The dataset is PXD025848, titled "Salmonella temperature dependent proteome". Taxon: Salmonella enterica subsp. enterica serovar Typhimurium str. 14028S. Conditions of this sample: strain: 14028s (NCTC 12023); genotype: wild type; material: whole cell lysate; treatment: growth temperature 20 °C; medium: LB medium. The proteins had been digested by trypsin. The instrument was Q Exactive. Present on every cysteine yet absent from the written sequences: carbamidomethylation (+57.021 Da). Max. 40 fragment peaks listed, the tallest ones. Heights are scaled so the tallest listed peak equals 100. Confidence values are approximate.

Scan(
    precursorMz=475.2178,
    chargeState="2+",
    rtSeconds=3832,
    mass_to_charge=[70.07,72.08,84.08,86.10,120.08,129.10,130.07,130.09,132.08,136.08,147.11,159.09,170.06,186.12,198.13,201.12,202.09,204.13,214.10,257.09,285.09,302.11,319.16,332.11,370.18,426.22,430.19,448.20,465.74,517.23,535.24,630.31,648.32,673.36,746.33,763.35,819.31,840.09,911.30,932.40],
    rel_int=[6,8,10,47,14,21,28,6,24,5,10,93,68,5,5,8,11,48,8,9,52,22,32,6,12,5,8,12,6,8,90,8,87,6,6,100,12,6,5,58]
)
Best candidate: WDISEDGK (99%)
Mods: none; Formula: C41H60N10O16; Error: +2.3 ppm; Intensity explained: 64%; Cleavages seen: 7 of 7; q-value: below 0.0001
Fragment annotation:
- 147.11: y1+
- 204.13: y2+
- 319.16: y3+
- 448.20: y4+
- 535.24: y5+
- 648.32: y6+
- 763.35: y7+
- 302.11: b2+
- 129.10: y1-H2O+
- 130.09: y1-NH3+
- 186.12: y2-H2O+
- 430.19: y4-H2O+
- 517.23: y5-H2O+
- 630.31: y6-H2O+
- 201.12: IS internal
- 332.11: SED internal
- 84.08: imm. K-NH3
- 86.10: imm. L/I
- 159.09: imm. W